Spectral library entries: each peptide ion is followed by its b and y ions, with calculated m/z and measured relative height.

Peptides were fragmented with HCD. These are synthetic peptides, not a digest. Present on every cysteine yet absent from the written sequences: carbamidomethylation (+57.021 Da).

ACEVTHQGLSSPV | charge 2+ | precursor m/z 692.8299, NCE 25
(118.086,1) <y(1)>
(215.139,100) <y(2)>
(232.075,6) <b(2)>
(302.171,17) <y(3)>
(361.118,4) <b(3)>
(389.203,2) <y(4)>
(498.732,3) <b(9) 2+>
(585.764,2) <b(11) 2+>
(634.290,9) <b(12) 2+>
(698.293,2) <b(6)>
(883.373,4) <b(8)>
(925.474,4) <y(9)>
(996.457,13) <b(9)>
(1024.542,3) <y(10)>
(1083.489,10) <b(10)>
(1170.521,37) <b(11)>

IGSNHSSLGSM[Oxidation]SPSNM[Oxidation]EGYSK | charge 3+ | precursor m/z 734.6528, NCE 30
(147.113,19) <y(1)>
(171.113,7) <b(2)>
(234.145,30) <y(2)>
(258.145,21) <b(3)>
(397.208,6) <y(3)>
(454.230,18) <y(4)>
(470.728,8) <b(10) 2+>
(509.247,12) <b(5)>
(514.721,98) <y(9) 2+>
(544.245,8) <b(11) 2+>
(558.237,24) <y(10) 2+>
(583.272,14) <y(5)>
(587.761,14) <b(12) 2+>
(596.279,8) <b(6)>
(683.311,16) <b(7)>
(730.308,12) <y(6)>
(736.825,6) <b(15) 2+>
(796.395,19) <b(8)>
(810.343,9) <b(16) 2+>
(844.351,15) <y(7)>
(853.416,28) <b(9)>
(931.383,28) <y(8)>
(940.448,30) <b(10)>
(1016.423,6) <y(19) 2+>
(1028.423,100) <b(20) 2+>
(1028.435,100) <y(9)>
(1044.933,9) <y(20) 2+>
(1087.484,14) <b(11)>
(1115.467,40) <y(10)>
(1174.516,28) <b(12)>

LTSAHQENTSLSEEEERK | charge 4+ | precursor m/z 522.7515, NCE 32
(147.113,13) <y(1)>
(215.139,35) <b(2)>
(303.214,11) <y(2)>
(345.674,10) <y(5) 2+>
(432.257,15) <y(3)>
(453.712,43) <y(7) 2+>
(510.254,20) <y(8) 2+>
(553.770,20) <y(9) 2+>
(561.299,24) <y(4)>
(572.599,48) <y(14) 3+>
(596.278,15) <y(15) 3+>
(604.294,9) <y(10) 2+>
(625.289,56) <y(16) 3+>
(647.964,8) <b(17) 3+>
(658.971,75) <y(17) 3+>
(661.315,10) <y(11) 2+>
(690.342,39) <y(5)>
(725.836,12) <y(12) 2+>
(789.866,21) <y(13) 2+>
(819.384,42) <y(6)>
(858.395,12) <y(14) 2+>
(893.914,6) <y(15) 2+>
(906.416,100) <y(7)>
(1019.500,25) <y(8)>
(1069.491,4) <b(10)>
(1106.532,13) <y(9)>

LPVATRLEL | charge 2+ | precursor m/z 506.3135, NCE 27
(132.102,5) <y(1)>
(211.144,13) <b(2)>
(310.213,4) <b(3)>
(381.250,2) <b(4)>
(401.245,1) <y(7) 2+>
(440.766,6) <b(8) 2+>
(449.771,100) <y(8) 2+>
(530.330,2) <y(4)>
(631.377,10) <y(5)>
(638.398,1) <b(6)>
(702.414,48) <y(6)>
(751.482,1) <b(7)>
(801.483,43) <y(7)>
(880.525,2) <b(8)>
(898.536,19) <y(8)>

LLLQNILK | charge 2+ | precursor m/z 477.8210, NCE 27
(147.113,5) <y(1)>
(227.175,33) <b(2)>
(260.197,3) <y(2)>
(308.195,1) <y(5) 2+>
(340.259,2) <b(3)>
(364.737,8) <y(6) 2+>
(373.281,1) <y(3)>
(421.279,4) <y(7) 2+>
(468.318,1) <b(4)>
(487.324,6) <y(4)>
(582.361,4) <b(5)>
(615.382,19) <y(5)>
(695.445,2) <b(6)>
(728.466,100) <y(6)>
(808.529,1) <b(7)>
(841.551,20) <y(7)>

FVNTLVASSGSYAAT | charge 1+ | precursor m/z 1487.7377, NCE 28
(462.235,25) <b(4)>
(575.319,100) <b(5)>
(674.387,78) <b(6)>
(743.321,24) <y(8)>
(745.424,62) <b(7)>
(814.358,30) <y(9)>
(832.456,36) <b(8)>
(1063.542,30) <b(11)>
(1226.605,38) <b(12)>
(1297.642,49) <b(13)>
(1368.679,36) <b(14)>

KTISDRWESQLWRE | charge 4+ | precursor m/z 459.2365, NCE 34
(148.060,30) <y(1)>
(230.150,4) <b(2)>
(245.624,2) <y(3) 2+>
(302.166,3) <y(4) 2+>
(304.162,23) <y(2)>
(343.234,2) <b(3)>
(351.201,3) <b(6) 2+>
(368.521,1) <b(9) 3+>
(444.240,7) <b(7) 2+>
(490.241,100) <y(3)>
(508.762,21) <b(8) 2+>
(552.278,27) <b(9) 2+>
(603.325,44) <y(4)>
(616.307,12) <b(10) 2+>
(701.394,1) <b(6)>
(731.383,2) <y(5)>
(746.352,1) <y(11) 2+>
(887.473,1) <b(7)>

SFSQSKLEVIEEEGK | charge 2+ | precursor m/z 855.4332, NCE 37
(147.113,58) <y(1)>
(204.134,100) <y(2)>
(235.108,71) <b(2)>
(333.177,42) <y(3)>
(450.198,7) <b(4)>
(462.219,45) <y(4)>
(537.230,10) <b(5)>
(591.262,44) <y(5)>
(630.838,5) <y(11) 2+>
(665.325,6) <b(6)>
(704.346,43) <y(6)>
(738.383,7) <y(13) 2+>
(778.409,22) <b(7)>
(803.415,27) <y(7)>
(907.452,27) <b(8)>
(932.457,36) <y(8)>
(1006.520,23) <b(9)>
(1045.541,42) <y(9)>
(1173.636,15) <y(10)>
(1260.668,29) <y(11)>

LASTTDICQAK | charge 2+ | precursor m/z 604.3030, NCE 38
(147.113,53) <y(1)>
(185.128,100) <b(2)>
(218.150,31) <y(2)>
(272.160,18) <b(3)>
(346.208,33) <y(3)>
(506.239,92) <y(4)>
(589.283,6) <b(6)>
(619.323,57) <y(5)>
(734.350,51) <y(6)>
(835.398,61) <y(7)>
(936.445,21) <y(8)>
(1023.478,53) <y(9)>
(1094.515,25) <y(10)>

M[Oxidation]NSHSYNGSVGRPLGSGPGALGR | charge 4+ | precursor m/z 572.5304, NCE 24
(175.119,3) <y(1)>
(232.140,8) <y(2)>
(285.672,53) <y(6) 2+>
(314.182,16) <y(7) 2+>
(345.224,11) <y(3)>
(416.262,7) <y(4)>
(425.661,13) <b(7) 2+>
(454.172,11) <b(8) 2+>
(473.283,18) <y(5)>
(497.688,9) <b(9) 2+>
(554.255,6) <b(16) 3+>
(570.336,15) <y(6)>
(597.839,100) <y(13) 2+>
(647.373,33) <y(14) 2+>
(676.012,6) <y(21) 3+>
(690.889,22) <y(15) 2+>
(714.026,6) <y(22) 3+>
(719.400,27) <y(16) 2+>
(736.272,5) <b(6)>
(776.421,13) <y(17) 2+>
(830.878,11) <b(16) 2+>
(859.389,25) <b(17) 2+>
(907.336,4) <b(8)>
(936.426,4) <b(19) 2+>
(994.368,5) <b(9)>

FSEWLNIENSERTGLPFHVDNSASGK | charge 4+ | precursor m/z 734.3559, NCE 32
(147.113,26) <y(1)>
(204.134,26) <y(2)>
(225.121,8) <y(5) 2+>
(235.108,52) <b(2)>
(291.166,26) <y(3)>
(362.203,8) <y(4)>
(364.150,34) <b(3)>
(449.235,8) <y(5)>
(457.720,60) <y(9) 2+>
(531.254,5) <y(10) 2+>
(550.230,17) <b(4)>
(563.278,26) <y(6)>
(579.781,75) <y(11) 2+>
(601.299,5) <y(17) 3+>
(639.313,29) <y(18) 3+>
(663.314,11) <b(5)>
(678.305,53) <y(7)>
(682.328,33) <y(19) 3+>
(715.357,3) <y(14) 2+>
(720.017,36) <b(18) 3+>
(720.022,36) <y(20) 3+>
(753.039,11) <b(19) 3+>
(758.037,100) <y(21) 3+>
(777.374,70) <y(8)>
(793.408,9) <y(15) 2+>
(795.731,69) <y(22) 3+>
(829.396,4) <b(21) 3+>
(857.758,21) <y(23) 3+>
(857.929,4) <y(16) 2+>
(900.772,5) <y(24) 3+>
(901.445,24) <y(17) 2+>
(914.433,37) <y(9)>
(929.783,3) <y(25) 3+>
(930.104,9) <b(25) 3+>
(958.466,36) <y(18) 2+>
(1022.988,65) <y(19) 2+>
(1061.501,11) <y(10)>
(1079.521,36) <b(18) 2+>
(1079.530,36) <y(20) 2+>
(1129.055,8) <b(19) 2+>
(1133.526,5) <b(9)>
(1136.551,45) <y(21) 2+>
(1158.554,41) <y(11)>
(1193.093,22) <y(22) 2+>

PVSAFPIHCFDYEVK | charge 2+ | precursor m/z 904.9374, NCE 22
(147.113,9) <y(1)>
(197.128,9) <b(2)>
(246.181,18) <y(2)>
(284.160,7) <b(3)>
(355.198,22) <b(4)>
(375.224,2) <y(3)>
(502.266,42) <b(5)>
(538.287,25) <y(4)>
(599.319,2) <b(6)>
(654.308,8) <y(10) 2+>
(712.403,6) <b(7)>
(727.842,9) <y(11) 2+>
(763.361,9) <y(12) 2+>
(782.350,28) <b(13) 2+>
(800.383,2) <y(6)>
(806.877,53) <y(13) 2+>
(831.885,16) <b(14) 2+>
(849.462,6) <b(8)>
(856.411,7) <y(14) 2+>
(960.413,12) <y(7)>
(1097.472,13) <y(8)>
(1210.556,3) <y(9)>
(1271.588,20) <b(11)>
(1307.609,100) <y(10)>
(1434.651,6) <b(12)>
(1454.677,15) <y(11)>
(1525.714,2) <y(12)>
(1563.694,21) <b(13)>
(1612.746,6) <y(13)>
(1662.762,8) <b(14)>